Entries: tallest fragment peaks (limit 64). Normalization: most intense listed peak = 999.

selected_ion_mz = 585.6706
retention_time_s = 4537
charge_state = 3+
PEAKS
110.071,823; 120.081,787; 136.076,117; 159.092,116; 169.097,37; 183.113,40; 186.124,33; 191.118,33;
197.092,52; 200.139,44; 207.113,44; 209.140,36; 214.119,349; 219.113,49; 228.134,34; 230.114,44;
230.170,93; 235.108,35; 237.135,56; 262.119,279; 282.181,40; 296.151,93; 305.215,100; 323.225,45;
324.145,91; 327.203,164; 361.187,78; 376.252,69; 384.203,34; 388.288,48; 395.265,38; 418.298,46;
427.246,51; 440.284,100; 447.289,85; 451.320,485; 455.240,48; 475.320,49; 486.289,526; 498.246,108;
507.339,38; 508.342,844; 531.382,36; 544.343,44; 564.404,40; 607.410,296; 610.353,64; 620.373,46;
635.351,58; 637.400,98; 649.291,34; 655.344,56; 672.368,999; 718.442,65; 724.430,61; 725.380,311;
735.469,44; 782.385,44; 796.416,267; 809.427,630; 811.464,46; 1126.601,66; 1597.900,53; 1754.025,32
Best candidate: VNLLSFTGSTQVGK(tmtpro)
Match confidence: 0.99
PTMs: a TMTpro tag on K14 | Error: +0.0 ppm | Species: Rattus norvegicus | Residues whose order the peaks leave open: V1-N2, S5-T10
Peak annotations: {"imm F": 120.081, "a(2)": 186.124, "b(2)-NH3": 197.092, "b(2)": 214.119, "intact tag": 305.215, "b(3)": 327.203, "b(4)": 440.284, "y(1)": 451.320, "y(2)": 508.342, "y(3)": 607.410, "y(4)-NH3": 718.442, "y(4)": 735.469}

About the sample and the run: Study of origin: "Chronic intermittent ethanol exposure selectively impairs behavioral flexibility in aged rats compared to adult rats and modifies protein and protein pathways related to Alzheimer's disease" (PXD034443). Material from Rattus norvegicus was analysed. Conditions of this sample: material: hippocampus; time: young adult (8 weeks old at start); tmt mix: ethanol gavage and water gavage rats; fraction: 13. Protease used: trypsin. Recorded on Q Exactive HF.